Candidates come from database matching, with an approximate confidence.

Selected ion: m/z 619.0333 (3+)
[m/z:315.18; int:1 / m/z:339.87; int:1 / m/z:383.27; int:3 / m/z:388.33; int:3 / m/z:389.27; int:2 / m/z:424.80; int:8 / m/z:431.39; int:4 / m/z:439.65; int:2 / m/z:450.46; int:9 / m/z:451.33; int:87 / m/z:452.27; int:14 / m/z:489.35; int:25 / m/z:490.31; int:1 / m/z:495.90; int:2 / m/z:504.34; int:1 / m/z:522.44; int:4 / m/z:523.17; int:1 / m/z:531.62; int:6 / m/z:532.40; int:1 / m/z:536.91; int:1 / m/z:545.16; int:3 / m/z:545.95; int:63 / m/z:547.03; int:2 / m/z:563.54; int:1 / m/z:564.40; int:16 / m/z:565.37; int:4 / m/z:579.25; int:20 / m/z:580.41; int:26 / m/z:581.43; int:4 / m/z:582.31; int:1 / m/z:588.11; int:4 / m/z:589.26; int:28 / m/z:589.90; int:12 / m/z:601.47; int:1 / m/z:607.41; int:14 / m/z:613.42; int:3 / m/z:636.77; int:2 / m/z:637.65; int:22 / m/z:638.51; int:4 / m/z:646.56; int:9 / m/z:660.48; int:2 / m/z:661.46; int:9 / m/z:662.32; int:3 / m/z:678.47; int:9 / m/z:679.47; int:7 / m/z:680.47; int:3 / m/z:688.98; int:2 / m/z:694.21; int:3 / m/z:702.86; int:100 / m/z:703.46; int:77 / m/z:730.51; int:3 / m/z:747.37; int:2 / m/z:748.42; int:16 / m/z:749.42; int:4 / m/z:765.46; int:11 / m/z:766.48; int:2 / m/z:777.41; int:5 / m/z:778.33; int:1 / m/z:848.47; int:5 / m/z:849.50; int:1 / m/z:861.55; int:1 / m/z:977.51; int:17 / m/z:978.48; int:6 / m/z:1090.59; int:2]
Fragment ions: y1 +K[+304.2071] (451.33), y2 +L (564.40), y3 +N (678.47), y4 +S (765.46), y4 2+ (383.27), b4 (777.41), b5 +A (848.47), b5 2+ (424.80), b6 +E (977.51), b6 2+ (489.35), b7 +I (1090.59), b7 2+ (545.95), b8 2+ +S (589.26), b10 2+ +NL (702.86), y3-NH3 (661.46), y4-NH3 (748.42), b8-H2O 2+ (580.41), b9 2+ or b3 (646.56), y1 isotope (452.27), y2 isotope (565.37), y3-NH3 isotope (662.32), y4 isotope (766.48), b4 isotope (778.33), b5 isotope (849.50), b6 isotope (978.48)
Best hit: [+304.2071]-LDLMAEISNLK[+304.2071] (0.98)
Elemental formula: C70[13C]14H145N15[15N]4O24S
Calculated monoisotopic mass: 1854.0782 Da
Error: -0.1 ppm
Matched intensity: 67%
Bond coverage: 7 of 10
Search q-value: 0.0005
From protein: Liprin-beta-1 (PPFIBP1, Q86W92)
Residues: 170-180
Residues the ladder does not order: L1-M4

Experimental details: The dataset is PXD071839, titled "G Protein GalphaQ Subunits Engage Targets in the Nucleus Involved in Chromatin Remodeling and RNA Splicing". Taxonomy: Homo sapiens. Experimental condition: strain: HEK293A; material: cells; extract: streptavidin pulldown of biotinylated proteins; multiplexed conditions: Galphaq(Q209L)-TurboID, Galphaq(wild type)-TurboID, TurboID-CaaX control. The sample was digested using trypsin. Acquired on Orbitrap Fusion with CID. Fragments were measured at unit resolution, so match them within 0.5 m/z.